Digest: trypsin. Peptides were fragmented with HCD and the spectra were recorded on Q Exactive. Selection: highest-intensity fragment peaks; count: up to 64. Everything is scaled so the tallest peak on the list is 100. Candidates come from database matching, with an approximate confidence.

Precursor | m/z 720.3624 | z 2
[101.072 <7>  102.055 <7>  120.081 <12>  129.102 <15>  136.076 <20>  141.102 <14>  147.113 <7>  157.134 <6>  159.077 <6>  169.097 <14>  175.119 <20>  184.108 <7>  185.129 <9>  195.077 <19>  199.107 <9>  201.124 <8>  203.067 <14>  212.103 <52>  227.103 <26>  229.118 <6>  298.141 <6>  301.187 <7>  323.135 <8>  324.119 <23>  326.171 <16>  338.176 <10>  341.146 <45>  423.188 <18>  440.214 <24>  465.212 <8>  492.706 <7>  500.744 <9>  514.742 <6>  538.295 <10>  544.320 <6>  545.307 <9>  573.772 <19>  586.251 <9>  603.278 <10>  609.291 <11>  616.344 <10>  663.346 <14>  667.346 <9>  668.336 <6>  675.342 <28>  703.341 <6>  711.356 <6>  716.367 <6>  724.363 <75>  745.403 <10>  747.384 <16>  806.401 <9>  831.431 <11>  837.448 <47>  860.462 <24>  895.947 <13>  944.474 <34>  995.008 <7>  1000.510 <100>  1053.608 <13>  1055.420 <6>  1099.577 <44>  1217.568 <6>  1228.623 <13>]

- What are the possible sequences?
  1) NPEVYLGEYSLR (confidence 99%)

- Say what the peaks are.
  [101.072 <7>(unknown)  102.055 <7>(E immonium)  120.081 <12>(unknown)  129.102 <15>(unknown)  136.076 <20>(Y immonium)  141.102 <14>(unknown)  147.113 <7>(unknown)  157.134 <6>(unknown)  159.077 <6>(unknown)  169.097 <14>(unknown)  175.119 <20>(y1+)  184.108 <7>(a2+)  185.129 <9>(unknown)  195.077 <19>(b2-NH3+)  199.107 <9>(PE-CO internal)  201.124 <8>(SL internal)  203.067 <14>(unknown)  212.103 <52>(b2+)  227.103 <26>(PE internal)  229.118 <6>(EV internal)  298.141 <6>(unknown)  301.187 <7>(unknown)  323.135 <8>(b3-H2O+)  324.119 <23>(b3-NH3+)  326.171 <16>(PEV internal)  338.176 <10>(unknown)  341.146 <45>(b3+)  423.188 <18>(b4-NH3+)  440.214 <24>(b4+)  465.212 <8>(unknown)  492.706 <7>(unknown)  500.744 <9>(unknown)  514.742 <6>(unknown)  538.295 <10>(y4+)  544.320 <6>(unknown)  545.307 <9>(unknown)  573.772 <19>(unknown)  586.251 <9>(b5-NH3+)  603.278 <10>(b5+)  609.291 <11>(unknown)  616.344 <10>(unknown)  663.346 <14>(y11++)  667.346 <9>(y5+)  668.336 <6>(unknown)  675.342 <28>(unknown)  703.341 <6>(unknown)  711.356 <6>(precursor-H2O++)  716.367 <6>(b6+)  724.363 <75>(y6+)  745.403 <10>(unknown)  747.384 <16>(unknown)  806.401 <9>(unknown)  831.431 <11>(unknown)  837.448 <47>(y7+)  860.462 <24>(unknown)  895.947 <13>(unknown)  944.474 <34>(unknown)  995.008 <7>(unknown)  1000.510 <100>(y8+)  1053.608 <13>(unknown)  1055.420 <6>(unknown)  1099.577 <44>(y9+)  1217.568 <6>(unknown)  1228.623 <13>(y10+)]
Another precursor seems to contribute: SDAPADDYRNPVLMAGDVVR, charge 3, m/z 721.02; its peaks: b2+ 203.067, y5+ 545.307, y6+ 616.344, y7+ 747.384, y8+ 860.462